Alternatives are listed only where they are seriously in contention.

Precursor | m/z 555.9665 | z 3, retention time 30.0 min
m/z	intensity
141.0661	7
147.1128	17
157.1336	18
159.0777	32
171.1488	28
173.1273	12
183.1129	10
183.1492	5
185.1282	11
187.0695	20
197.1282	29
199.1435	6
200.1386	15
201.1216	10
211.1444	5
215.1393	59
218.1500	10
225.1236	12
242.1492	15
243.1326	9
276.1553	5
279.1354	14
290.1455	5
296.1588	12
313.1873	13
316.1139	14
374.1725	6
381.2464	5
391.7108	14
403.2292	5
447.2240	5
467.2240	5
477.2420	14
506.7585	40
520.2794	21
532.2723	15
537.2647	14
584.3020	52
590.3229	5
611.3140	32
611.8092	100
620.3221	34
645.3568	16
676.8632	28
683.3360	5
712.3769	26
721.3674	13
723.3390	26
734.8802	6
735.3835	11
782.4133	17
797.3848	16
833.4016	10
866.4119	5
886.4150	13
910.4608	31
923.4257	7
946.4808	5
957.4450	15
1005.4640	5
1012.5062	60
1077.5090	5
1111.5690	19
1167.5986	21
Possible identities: {"ELALQVTEHLENAAK": "99%"}
Chemical formula: C72H120N20O25
Monoisotopic mass: 1664.8733 Da
Matched intensity: 55%
Bond coverage: 11 of 14
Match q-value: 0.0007
Measured neutral mass: 1664.878 Da
Order not shown by the fragments: E1-L2, T7-E8, N12-A13
Assigned peaks:
ion	m/z
y1	147.1128
y2	218.1500
y4	403.2292
y5	532.2723
y6	645.3568
y7	782.4133
y7(2+)	391.7108
y9	1012.5062
y9(2+)	506.7585
y10	1111.5690
y11(2+)	620.3221
y12(2+)	676.8632
y13(2+)	712.3769
b2	243.1326
y2-18	200.1386
y2-17	201.1216
y8-18(2+)	447.2240
y11-18(2+)	611.3140
y11-17(2+)	611.8092
b2-18	225.1236
b3-18	296.1588
a2	215.1393
LA-28 internal	157.1336
LA internal	185.1282
LQ internal	242.1492
ALQ internal	313.1873
VTEH internal	467.2240

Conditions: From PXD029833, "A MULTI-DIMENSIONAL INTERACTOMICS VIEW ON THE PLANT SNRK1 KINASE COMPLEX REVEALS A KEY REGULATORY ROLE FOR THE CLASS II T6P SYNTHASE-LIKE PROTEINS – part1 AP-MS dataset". Material from Arabidopsis thaliana was analysed. The protein sample was treated with trypsin for digestion.